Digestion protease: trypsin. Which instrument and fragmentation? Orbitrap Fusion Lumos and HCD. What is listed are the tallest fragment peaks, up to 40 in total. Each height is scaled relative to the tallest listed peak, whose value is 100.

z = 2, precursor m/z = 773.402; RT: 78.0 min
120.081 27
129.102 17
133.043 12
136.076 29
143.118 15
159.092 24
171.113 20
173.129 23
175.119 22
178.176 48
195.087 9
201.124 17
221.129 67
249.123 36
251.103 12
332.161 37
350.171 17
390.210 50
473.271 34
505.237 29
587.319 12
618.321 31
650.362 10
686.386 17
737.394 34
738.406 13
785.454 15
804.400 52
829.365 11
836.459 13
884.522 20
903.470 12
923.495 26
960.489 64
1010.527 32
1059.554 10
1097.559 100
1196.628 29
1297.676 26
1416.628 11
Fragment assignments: y1 at 175.119 | y5 at 650.362 | y6 at 737.394 | y7 at 836.459 | y8 at 923.495 | y9 at 1010.527 | y10 at 1097.559 | y11 at 1196.628 | y12 at 1297.676 | b2 at 249.123 | b3 at 350.171 | b3-H2O at 332.161 | a2 at 221.129 | int TV-CO at 173.129 | int TV at 201.124 | imm F at 120.081
Proposed sequence: TFTVSSSVSFQVTR
P(correct): 99%
Mods: none | Elemental formula: C68H108N18O23 | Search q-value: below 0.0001 | Source protein: Cell adhesion molecule 3 (Cadm3, Q99N28) | Measured neutral mass: 1544.789 Da | Stretches of unproven order: T1-F2, F10-T13
Apparently also in the isolation window: VASEQSSHATC[+57.0215]TVGVWIDAGSR (3+), giving b2 at 171.113 | y4 at 390.210 | y5 at 505.237 | y6 at 618.321 | y7 at 804.400 | y8 at 903.470 | y9 at 960.489 | y10 at 1059.554